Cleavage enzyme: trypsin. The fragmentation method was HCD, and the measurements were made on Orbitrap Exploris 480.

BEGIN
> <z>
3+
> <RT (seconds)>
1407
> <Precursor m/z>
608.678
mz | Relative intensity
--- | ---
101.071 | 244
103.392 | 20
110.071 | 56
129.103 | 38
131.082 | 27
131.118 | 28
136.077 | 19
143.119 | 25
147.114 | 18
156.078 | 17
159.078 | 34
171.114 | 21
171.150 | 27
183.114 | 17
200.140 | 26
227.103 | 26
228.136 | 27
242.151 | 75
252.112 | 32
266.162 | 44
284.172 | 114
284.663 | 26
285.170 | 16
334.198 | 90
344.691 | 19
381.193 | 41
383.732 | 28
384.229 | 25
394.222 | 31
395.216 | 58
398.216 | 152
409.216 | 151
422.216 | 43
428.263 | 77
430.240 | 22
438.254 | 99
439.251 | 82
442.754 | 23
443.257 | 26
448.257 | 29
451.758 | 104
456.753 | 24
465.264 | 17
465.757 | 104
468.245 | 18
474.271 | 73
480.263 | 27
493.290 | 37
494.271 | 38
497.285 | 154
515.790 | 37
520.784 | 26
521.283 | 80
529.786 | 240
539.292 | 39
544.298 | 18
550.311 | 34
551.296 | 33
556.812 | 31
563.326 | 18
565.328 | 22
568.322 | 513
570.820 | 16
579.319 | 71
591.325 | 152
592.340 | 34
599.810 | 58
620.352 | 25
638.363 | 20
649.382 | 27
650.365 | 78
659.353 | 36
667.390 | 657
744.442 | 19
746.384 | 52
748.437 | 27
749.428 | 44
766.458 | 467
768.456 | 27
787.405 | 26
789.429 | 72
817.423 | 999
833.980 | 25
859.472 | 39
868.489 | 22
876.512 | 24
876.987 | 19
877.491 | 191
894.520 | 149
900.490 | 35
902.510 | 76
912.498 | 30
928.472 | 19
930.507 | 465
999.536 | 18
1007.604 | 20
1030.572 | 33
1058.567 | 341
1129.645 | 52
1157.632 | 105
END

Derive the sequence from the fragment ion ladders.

Precursor record: m/z 608.678 | charge 3+ | neutral mass 1823.012 Da.

y series, C-terminal residue first, counted from water plus a proton (19.018):
y1 147.114: +128.096 = K
y2 284.172: +137.058 = H
y3 398.216: +114.044 = N
y4 497.285: +99.069 = V
y5 568.322: +71.037 = A
y6 667.390: +99.068 = V
y7 766.458: +99.068 = V
y8 894.520: +128.062 = Q
y9 1007.604: +113.084 = L/I
From the last y ion to the intact peptide (MH+): 816.42 = an unassigned stretch

Reading the b ions from the N-terminus, with a proton (1.007) as the start:
b2 159.078: +158.071 = a gap that may be A + S, or G + T (this step gives no order)
b4 428.263: +269.185 = a gap that may be L/I + R (this step gives no order)
b5 591.325: +163.062 = Y
b7 817.423: +226.098 = a gap that may be E + P (this step gives no order)
b8 930.507: +113.084 = L/I
b9 1058.567: +128.060 = Q
b10 1157.632: +99.065 = V

Reading, N- to C-terminus: <gap 158.071><gap 269.185>Y<gap 226.098>LQVVAVNHK (unresolved stretches are given as masses). L = Leu or Ile.

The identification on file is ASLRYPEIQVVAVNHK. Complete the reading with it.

158.071 = AS (calculated 158.069)
269.185 = LR (calculated 269.185)
226.098 = PE (calculated 226.095)
Total: 1823.005 Da calculated, 1823.012 Da from the precursor.

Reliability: near certain, 99%
Marked peaks: 147.114 y1 | 284.172 y2 | 398.216 y3 | 497.285 y4 | 568.322 y5 | 284.663 y5²⁺ | 667.390 y6 | 334.198 y6²⁺ | 766.458 y7 | 383.732 y7²⁺ | 894.520 y8 | 1007.604 y9 | 876.987 y15²⁺ | 159.078 b2 | 428.263 b4 | 591.325 b5 | 344.691 b6²⁺ | 817.423 b7 | 409.216 b7²⁺ | 930.507 b8 | 465.757 b8²⁺ | 1058.567 b9 | 529.786 b9²⁺ | 1157.632 b10 | 579.319 b10²⁺ | 129.103 y1-H2O | 266.162 y2-H2O | 381.193 y3-NH3 | 480.263 y4-NH3 | 551.296 y5-NH3 | 650.365 y6-NH3 | 749.428 y7-NH3 | 877.491 y8-NH3 | 439.251 y8-NH3²⁺ | 868.489 y15-NH3²⁺ | 912.498 b8-H2O | 456.753 b8-H2O²⁺ | 520.784 b9-H2O²⁺ | 131.082 a2 | 789.429 a7 | 902.510 a8 | 1030.572 a9 | 1129.645 a10 | 143.119 internal VA-CO | 171.114 internal VA | 200.140 internal QV-CO | 227.103 internal PE | 228.136 internal QV | 242.151 internal IQ | 252.112 internal NH | 422.216 internal AVNH | 468.245 internal PEIQ | 101.071 immonium Q | 110.071 immonium H | 136.077 immonium Y